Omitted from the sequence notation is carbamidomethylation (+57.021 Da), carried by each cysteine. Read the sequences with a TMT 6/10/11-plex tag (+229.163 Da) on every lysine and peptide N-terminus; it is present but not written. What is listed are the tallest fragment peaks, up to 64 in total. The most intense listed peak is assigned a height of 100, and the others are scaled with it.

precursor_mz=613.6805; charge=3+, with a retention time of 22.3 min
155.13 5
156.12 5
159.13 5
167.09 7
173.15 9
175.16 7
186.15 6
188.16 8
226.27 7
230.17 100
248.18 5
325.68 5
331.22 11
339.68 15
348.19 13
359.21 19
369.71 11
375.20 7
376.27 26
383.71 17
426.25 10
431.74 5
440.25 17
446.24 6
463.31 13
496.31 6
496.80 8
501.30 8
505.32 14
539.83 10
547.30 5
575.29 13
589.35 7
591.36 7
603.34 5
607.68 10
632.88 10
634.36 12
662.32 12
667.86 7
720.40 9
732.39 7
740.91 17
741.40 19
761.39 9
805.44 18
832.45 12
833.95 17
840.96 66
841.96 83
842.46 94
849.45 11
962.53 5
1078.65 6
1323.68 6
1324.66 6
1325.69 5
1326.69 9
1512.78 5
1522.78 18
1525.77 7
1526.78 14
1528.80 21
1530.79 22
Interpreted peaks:
376.27 y1
505.32 y2
634.36 y3
496.31 y4^2
1078.65 y5
539.83 y5^2
589.35 y6^2
632.88 y7^2
740.91 y9^2
359.21 b1
446.24 b2
575.29 b3
662.32 b4
761.39 b5
603.34 b7^2
667.86 b8^2
732.39 b9^2
331.22 a1
547.30 a3
607.68 p-H2O^3
230.17 tag ion
Assignment: ESESVSKEEK
Certainty: 99%
Modified residues: only the fixed ones; Theoretical neutral mass: 1838.0242 Da; Protein match: Protein ecdysoneless homolog (ECD, O95905); Residues: 435-444; Stretches of unproven order: none

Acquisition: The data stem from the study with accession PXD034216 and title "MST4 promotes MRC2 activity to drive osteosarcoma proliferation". This sample is of Homo sapiens origin. Sample conditions: strain: SaOS-2; material: osteosarcoma cells; tmt mix: MST4 overexpression and empty vector control, three replicates each. Protease used: trypsin. The instrument in this experiment was Orbitrap Fusion; ions were fragmented by HCD.